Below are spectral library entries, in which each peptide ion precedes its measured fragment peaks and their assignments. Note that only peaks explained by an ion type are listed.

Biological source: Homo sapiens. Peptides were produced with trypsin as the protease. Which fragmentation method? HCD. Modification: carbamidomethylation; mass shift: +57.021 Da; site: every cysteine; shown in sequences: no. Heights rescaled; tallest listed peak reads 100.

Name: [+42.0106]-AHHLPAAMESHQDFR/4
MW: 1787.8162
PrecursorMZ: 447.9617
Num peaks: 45
120.081 4 imm. F
141.102 18 internal-PA-CO
158.093 6 y(1)-NH3
169.097 17 internal-PA
175.090 16 internal-AM-CO
175.119 25 y(1)
194.590 8 b(3)^2+
197.104 6 internal-SH-CO
203.085 8 internal-AM
223.156 5 internal-HL-CO
225.098 8 internal-SH
240.135 20 internal-PAA
247.131 5 internal-HH-CO
251.114 84 b(2)
251.131 6 b(4)^2+
251.150 5 internal-HL
261.091 7 internal-ME
275.125 8 internal-HH
299.659 8 b(5)^2+
305.161 8 y(2)-NH3
322.188 100 y(2)
335.177 8 b(6)^2+
351.670 8 y(5)^2+
360.178 40 a(3)
381.152 8 internal-HQD
388.173 99 b(3)
395.186 20 y(6)^2+
437.215 11 y(3)
450.702 8 y(7)-H2O^2+
459.707 5 y(7)^2+
468.184 5 internal-SHQD
473.261 6 a(4)
501.257 61 b(4)
525.227 10 y(8)^2+
548.248 5 y(4)-NH3
560.746 14 y(9)^2+
565.273 26 y(4)
596.265 11 y(10)^2+
669.349 5 b(6)
702.333 18 y(5)
789.365 29 y(6)
918.408 28 y(7)
1049.447 10 y(8)
1120.486 6 y(9)
1191.532 4 y(10)
Confidence in the match: 0.99

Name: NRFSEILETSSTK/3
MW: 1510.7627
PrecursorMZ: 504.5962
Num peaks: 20
102.056 6 imm. E
120.081 10 imm. F
129.103 6 y(1)-H2O
130.087 3 y(1)-NH3
147.113 3 y(1)
159.092 5 y(3)-H2O^2+
215.139 6 internal-EI-CO
243.134 6 internal-EI
248.161 4 y(2)
335.193 5 y(3)
374.197 7 b(6)^2+
422.224 10 y(4)
523.273 37 y(5)
606.300 6 a(5)
634.295 100 b(5)
652.316 61 y(6)
719.384 7 a(6)
747.380 70 b(6)
765.400 40 y(7)
860.464 11 b(7)
Confidence in the match: 0.99

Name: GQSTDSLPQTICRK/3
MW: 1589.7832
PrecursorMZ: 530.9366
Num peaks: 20
169.061 49 b(2)-NH3
186.088 51 b(2)
189.087 8 internal-ST
226.119 9 internal-PQ
273.120 6 b(3)
286.103 7 internal-STD-H2O
304.113 8 internal-STD
391.146 12 internal-STDS
451.748 61 y(7)^2+
463.246 9 y(3)
508.290 12 y(8)^2+
551.806 24 y(9)^2+
576.329 8 y(4)
609.320 27 y(10)^2+
659.844 31 y(11)^2+
677.377 14 y(5)
694.356 8 y(12)-H2O^2+
703.360 81 y(12)^2+
805.436 8 y(6)
902.489 100 y(7)
Confidence in the match: 0.99

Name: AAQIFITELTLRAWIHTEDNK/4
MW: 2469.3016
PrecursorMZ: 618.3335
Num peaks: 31
110.071 15 imm. H
115.087 27 a(2)
120.081 69 imm. F
129.102 11 y(1)-H2O
143.082 26 b(2)
197.128 14 internal-IT-H2O
200.104 14 internal-AQ
213.087 14 internal-TE-H2O
215.138 10 internal-IT
231.098 11 internal-TE
243.145 5 a(3)
261.157 70 y(2)
271.140 55 b(3)
376.185 9 y(3)
384.225 5 b(4)
606.274 20 y(5)
609.650 25 y(15)^3+
647.348 13 y(16)^3+
696.373 12 y(17)^3+
733.877 5 y(12)-NH3^2+
742.387 13 y(12)^2+
742.889 14 y(12)^2+ M+1
743.331 20 y(6)
790.415 5 y(13)-NH3^2+
798.928 22 y(13)^2+
863.444 23 y(14)^2+
904.977 22 y(15)-H2O^2+
905.464 25 y(15)-NH3^2+
913.975 100 y(15)^2+
970.514 33 y(16)^2+
1044.054 23 y(17)^2+
Confidence in the match: 0.99

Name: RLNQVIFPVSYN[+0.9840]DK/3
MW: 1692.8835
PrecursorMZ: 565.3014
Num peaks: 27
101.071 6 imm. Q
120.081 100 imm. F
129.102 27 y(1)-H2O
130.086 17 y(1)-NH3
136.076 25 imm. Y
147.113 27 y(1)
169.134 28 internal-PV-CO
185.166 7 internal-VI-CO
189.087 5 y(3)^2+
197.128 5 internal-PV
213.160 6 internal-VI
223.107 4 internal-SY-CO
243.108 6 internal-NQ
251.103 5 internal-SY
262.140 30 y(2)
284.161 6 internal-PVS
377.167 15 y(3)
484.298 8 a(4)
512.296 47 b(4)
562.251 6 internal-PVSYN[+0.9840]
583.365 28 a(5)
611.362 38 b(5)
627.262 16 y(5)
696.450 23 a(6)
724.444 23 b(6)
726.338 4 y(6)
823.384 16 y(7)
Confidence in the match: 0.99